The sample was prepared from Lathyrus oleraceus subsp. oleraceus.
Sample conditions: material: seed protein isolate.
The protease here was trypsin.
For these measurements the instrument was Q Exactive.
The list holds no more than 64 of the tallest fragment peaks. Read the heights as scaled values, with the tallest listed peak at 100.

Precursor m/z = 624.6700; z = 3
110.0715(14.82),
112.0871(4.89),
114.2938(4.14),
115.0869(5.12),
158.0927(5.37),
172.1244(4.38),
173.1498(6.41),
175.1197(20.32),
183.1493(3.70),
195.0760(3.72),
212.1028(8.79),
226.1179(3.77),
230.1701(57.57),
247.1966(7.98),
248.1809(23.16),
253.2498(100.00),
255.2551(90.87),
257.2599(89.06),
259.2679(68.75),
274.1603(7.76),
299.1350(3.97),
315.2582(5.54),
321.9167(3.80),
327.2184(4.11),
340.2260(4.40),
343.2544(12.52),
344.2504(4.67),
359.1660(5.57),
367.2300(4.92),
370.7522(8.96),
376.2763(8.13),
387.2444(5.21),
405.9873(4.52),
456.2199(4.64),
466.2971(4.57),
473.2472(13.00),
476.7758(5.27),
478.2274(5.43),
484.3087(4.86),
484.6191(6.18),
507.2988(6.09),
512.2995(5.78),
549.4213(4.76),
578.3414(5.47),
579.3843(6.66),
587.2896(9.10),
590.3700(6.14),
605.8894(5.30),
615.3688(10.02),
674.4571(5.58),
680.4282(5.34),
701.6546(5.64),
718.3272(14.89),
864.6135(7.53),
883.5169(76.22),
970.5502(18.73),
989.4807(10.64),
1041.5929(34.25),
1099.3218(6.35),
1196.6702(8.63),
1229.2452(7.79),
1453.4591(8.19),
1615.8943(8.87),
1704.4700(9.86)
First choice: (+229.16)-RPITADSALMNPNSR
Probability correct: 99%
Molecular formula: C75[13C]4H135N24[15N]O25S | Theoretical neutral mass: 1870.9886 Da | Precursor mass error: -0.2 ppm | Explained intensity: 33% | Measured neutral mass: 1870.988 Da | Stretches of unproven order: R1-D6, P12-S14
Interpreted peaks: 112.0871 is immonium R-NH3 | 158.0927 is y1-NH3 | 175.1197 is y1 | 230.1701 is intact tag | 299.1350 is int PNS | 340.2260 is b4-H2O^2 | 359.1660 is y3-NH3 | 456.2199 is y4-NH3 | 466.2971 is b2-NH3 | 473.2472 is y4 | 476.7758 is b7-H2O^2 | 512.2995 is b8-H2O^2 | 579.3843 is b3-NH3 | 587.2896 is y5 | 680.4282 is b4-NH3 | 718.3272 is y6 | 883.5169 is b6 | 970.5502 is b7 | 989.4807 is y9 | 1041.5929 is b8